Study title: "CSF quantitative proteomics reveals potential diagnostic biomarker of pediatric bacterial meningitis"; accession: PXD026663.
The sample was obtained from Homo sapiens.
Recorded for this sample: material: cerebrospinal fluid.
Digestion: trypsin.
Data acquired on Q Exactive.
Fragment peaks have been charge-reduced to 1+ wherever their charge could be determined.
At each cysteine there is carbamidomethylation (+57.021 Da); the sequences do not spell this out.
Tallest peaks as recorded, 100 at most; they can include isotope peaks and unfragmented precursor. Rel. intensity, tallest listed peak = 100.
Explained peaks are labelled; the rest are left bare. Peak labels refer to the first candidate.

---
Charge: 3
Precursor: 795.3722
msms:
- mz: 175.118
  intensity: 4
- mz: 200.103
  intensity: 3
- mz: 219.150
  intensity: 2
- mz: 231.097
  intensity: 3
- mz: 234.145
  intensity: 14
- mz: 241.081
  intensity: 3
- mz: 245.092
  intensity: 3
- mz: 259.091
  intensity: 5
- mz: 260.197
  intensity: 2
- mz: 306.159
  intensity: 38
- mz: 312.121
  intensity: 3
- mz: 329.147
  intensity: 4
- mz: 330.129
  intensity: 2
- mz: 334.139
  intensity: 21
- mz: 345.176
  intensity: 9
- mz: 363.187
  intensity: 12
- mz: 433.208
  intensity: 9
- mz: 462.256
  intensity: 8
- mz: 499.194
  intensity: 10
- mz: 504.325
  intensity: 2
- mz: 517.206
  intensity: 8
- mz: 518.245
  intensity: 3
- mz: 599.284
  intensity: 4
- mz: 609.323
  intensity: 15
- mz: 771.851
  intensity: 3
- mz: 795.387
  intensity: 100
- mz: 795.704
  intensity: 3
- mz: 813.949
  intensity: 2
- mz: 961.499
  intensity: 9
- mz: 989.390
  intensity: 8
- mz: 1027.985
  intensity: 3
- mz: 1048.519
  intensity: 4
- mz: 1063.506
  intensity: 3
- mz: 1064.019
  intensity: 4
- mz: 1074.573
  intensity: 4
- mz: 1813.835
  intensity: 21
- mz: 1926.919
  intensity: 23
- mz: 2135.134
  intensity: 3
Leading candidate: none found
Precursor neutral mass: 2383.095 Da